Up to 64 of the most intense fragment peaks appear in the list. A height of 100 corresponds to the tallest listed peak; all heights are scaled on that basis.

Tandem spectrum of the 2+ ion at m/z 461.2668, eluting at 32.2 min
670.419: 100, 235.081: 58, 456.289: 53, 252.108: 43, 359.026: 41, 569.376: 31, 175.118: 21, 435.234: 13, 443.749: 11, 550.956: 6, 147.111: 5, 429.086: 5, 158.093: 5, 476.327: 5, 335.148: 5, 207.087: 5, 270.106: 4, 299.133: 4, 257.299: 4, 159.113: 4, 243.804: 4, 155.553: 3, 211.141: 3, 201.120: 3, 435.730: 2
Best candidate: NHTLPLAR, 98%
PTMs: none; Elemental formula: C40H68N14O11; Calculated monoisotopic mass: 920.5192 Da; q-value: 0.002; Measured neutral mass: 920.519 Da; Residues the ladder does not order: N1-H2, P5-A7
Fragment ions:
670.419: 100 "y6", 235.081: 58 "b2-NH3", 456.289: 53 "y4", 252.108: 43 "b2", 359.026: 41 "none", 569.376: 31 "y5", 175.118: 21 "y1", 435.234: 13 "none", 443.749: 11 "none", 550.956: 6 "none", 147.111: 5 "none", 429.086: 5 "none", 158.093: 5 "y1-NH3", 476.327: 5 "none", 335.148: 5 "b3-H2O", 207.087: 5 "none", 270.106: 4 "none", 299.133: 4 "none", 257.299: 4 "none", 159.113: 4 "none", 243.804: 4 "none", 155.553: 3 "none", 211.141: 3 "LP internal", 201.120: 3 "none", 435.730: 2 "none"

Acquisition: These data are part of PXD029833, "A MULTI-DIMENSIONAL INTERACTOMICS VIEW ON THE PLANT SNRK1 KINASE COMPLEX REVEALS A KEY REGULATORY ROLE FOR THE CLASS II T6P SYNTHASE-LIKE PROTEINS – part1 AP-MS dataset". This sample is of Arabidopsis thaliana origin. Digestion protease: trypsin.